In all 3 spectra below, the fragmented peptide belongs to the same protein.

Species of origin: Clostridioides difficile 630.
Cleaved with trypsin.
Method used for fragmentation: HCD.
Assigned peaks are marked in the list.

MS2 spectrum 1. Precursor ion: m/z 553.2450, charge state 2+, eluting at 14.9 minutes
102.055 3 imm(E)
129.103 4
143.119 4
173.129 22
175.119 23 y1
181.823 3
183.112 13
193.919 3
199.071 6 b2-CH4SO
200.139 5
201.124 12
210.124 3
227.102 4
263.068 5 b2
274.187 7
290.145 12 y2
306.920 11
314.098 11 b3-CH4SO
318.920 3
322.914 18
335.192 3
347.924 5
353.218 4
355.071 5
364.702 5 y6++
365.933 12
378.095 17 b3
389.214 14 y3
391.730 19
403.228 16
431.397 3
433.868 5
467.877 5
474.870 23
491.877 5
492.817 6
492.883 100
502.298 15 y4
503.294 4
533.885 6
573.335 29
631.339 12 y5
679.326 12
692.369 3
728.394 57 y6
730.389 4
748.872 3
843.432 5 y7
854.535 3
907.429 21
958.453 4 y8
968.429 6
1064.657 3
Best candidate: M[+15.9949]DDPELVDR 0.99

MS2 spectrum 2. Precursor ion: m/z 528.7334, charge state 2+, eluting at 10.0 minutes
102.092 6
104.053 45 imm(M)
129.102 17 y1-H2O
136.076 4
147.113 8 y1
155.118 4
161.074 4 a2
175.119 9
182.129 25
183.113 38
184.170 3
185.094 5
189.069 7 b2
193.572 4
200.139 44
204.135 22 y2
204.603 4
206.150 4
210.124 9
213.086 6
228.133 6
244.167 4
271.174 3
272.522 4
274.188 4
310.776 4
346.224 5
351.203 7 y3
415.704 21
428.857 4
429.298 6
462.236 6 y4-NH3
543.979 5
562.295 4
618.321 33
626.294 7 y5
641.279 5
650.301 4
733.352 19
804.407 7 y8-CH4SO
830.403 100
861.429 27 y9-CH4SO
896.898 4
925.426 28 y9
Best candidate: MGGNAM[+15.9949]QFGK 0.99

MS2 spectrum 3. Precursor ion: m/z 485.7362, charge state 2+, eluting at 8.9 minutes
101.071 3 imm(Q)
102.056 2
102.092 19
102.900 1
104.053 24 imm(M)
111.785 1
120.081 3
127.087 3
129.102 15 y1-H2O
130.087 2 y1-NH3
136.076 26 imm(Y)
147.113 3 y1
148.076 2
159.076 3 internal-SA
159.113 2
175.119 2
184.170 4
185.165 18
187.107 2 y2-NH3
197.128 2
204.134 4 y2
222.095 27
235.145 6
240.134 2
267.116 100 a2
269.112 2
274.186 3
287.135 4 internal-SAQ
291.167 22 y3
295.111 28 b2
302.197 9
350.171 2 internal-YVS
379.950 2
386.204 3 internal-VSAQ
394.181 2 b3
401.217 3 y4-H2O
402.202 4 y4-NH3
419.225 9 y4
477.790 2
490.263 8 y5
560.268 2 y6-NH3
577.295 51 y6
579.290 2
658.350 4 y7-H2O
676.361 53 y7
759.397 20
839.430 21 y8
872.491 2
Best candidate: MYVSAQSGK 0.99

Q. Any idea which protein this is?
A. ATP-dependent zinc metalloprotease FtsH (ftsH1, Q187D7).

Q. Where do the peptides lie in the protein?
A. MDDPELVDR (83-91), MGGNAMQFGK (139-148), MYVSAQSGK (153-161).

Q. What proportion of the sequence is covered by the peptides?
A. Residues covered: 28; residues in the protein: 605; coverage: 5%.